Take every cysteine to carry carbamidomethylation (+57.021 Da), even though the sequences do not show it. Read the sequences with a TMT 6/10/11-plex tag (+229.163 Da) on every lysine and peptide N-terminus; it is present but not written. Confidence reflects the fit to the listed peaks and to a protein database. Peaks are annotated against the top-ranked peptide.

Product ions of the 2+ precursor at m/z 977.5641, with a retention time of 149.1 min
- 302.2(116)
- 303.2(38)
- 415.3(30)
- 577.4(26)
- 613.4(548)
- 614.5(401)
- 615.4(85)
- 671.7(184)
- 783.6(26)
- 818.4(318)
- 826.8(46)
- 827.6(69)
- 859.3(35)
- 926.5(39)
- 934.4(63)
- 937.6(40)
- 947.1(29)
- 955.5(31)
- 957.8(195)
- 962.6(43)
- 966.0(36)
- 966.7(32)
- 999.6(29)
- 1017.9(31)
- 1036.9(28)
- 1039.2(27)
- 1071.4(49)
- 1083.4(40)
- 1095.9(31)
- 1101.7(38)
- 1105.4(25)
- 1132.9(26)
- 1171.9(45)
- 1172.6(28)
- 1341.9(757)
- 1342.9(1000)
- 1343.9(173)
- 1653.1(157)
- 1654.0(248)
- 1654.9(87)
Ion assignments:
y2: 302.2
y3: 415.3
y5: 613.4
y7: 783.6
y9: 955.5
b8: 999.6
b10: 1171.9
b12: 1341.9
b15: 1653.1
y9-H2O: 937.6
Candidate peptides:
  IASSIVAQTAGIPTLPW | 90%
Modified residues: only the fixed ones
Mass error: -0.1 ppm
Explained intensity: 34%
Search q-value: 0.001

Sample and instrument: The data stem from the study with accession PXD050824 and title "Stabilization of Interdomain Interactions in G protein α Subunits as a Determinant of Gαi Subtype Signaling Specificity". Source organism: Homo sapiens. On-bead tryptic digestion of proximity-labeled proteins, TMT 11-plex labeling, high-pH reversed-phase fractionation into eight fractions; nanoLC C18 50 cm, Orbitrap Fusion with multinotch SPS-MS3 quantitation. Digested with trypsin. The instrument in this experiment was Orbitrap Fusion; ions were fragmented by CID. Fragment masses are of low resolution, good to about 0.5 m/z.